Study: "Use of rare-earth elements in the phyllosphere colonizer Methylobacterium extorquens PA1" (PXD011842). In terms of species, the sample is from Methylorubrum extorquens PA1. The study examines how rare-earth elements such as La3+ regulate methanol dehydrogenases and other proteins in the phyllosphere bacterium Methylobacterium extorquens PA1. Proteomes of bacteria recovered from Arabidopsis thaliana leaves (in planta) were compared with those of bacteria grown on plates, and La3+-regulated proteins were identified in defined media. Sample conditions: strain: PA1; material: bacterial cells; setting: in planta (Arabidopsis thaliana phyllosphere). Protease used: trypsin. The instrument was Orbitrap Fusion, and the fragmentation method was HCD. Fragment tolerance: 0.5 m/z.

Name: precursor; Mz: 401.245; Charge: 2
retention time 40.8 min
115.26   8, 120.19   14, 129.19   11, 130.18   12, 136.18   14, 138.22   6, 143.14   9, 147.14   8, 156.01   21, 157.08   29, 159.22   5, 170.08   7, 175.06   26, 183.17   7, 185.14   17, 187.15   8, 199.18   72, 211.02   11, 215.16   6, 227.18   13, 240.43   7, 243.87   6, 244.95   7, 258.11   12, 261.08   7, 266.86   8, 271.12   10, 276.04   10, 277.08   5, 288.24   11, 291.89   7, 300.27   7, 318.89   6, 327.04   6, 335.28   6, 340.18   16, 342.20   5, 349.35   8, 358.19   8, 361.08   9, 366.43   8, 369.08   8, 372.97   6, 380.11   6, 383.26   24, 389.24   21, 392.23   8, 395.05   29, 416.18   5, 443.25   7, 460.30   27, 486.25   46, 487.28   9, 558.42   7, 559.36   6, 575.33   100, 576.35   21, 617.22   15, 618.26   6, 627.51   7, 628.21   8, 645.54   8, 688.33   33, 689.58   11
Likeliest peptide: LLDATLR (confident)
Mods: none
Calculated mass: 800.4756 Da
Bonds covered: 6 of 6
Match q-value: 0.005
Measured neutral mass: 800.475 Da
Order not fixed by the main ion series: none
Peak identities:
115.26   8 = none, 120.19   14 = none, 129.19   11 = none, 130.18   12 = none, 136.18   14 = none, 138.22   6 = none, 143.14   9 = none, 147.14   8 = none, 156.01   21 = none, 157.08   29 = y1-18, 159.22   5 = none, 170.08   7 = none, 175.06   26 = y1, 183.17   7 = none, 185.14   17 = none, 187.15   8 = none, 199.18   72 = a2, 211.02   11 = none, 215.16   6 = none, 227.18   13 = b2, 240.43   7 = none, 243.87   6 = none, 244.95   7 = none, 258.11   12 = none, 261.08   7 = none, 266.86   8 = none, 271.12   10 = none, 276.04   10 = none, 277.08   5 = none, 288.24   11 = y2, 291.89   7 = none, 300.27   7 = none, 318.89   6 = none, 327.04   6 = none, 335.28   6 = none, 340.18   16 = none, 342.20   5 = b3, 349.35   8 = none, 358.19   8 = none, 361.08   9 = none, 366.43   8 = none, 369.08   8 = none, 372.97   6 = none, 380.11   6 = none, 383.26   24 = none, 389.24   21 = y3, 392.23   8 = parent-18^2, 395.05   29 = none, 416.18   5 = none, 443.25   7 = y4-17, 460.30   27 = y4, 486.25   46 = a5, 487.28   9 = none, 558.42   7 = none, 559.36   6 = none, 575.33   100 = y5, 576.35   21 = y5 13C, 617.22   15 = none, 618.26   6 = none, 627.51   7 = b6, 628.21   8 = none, 645.54   8 = none, 688.33   33 = y6, 689.58   11 = none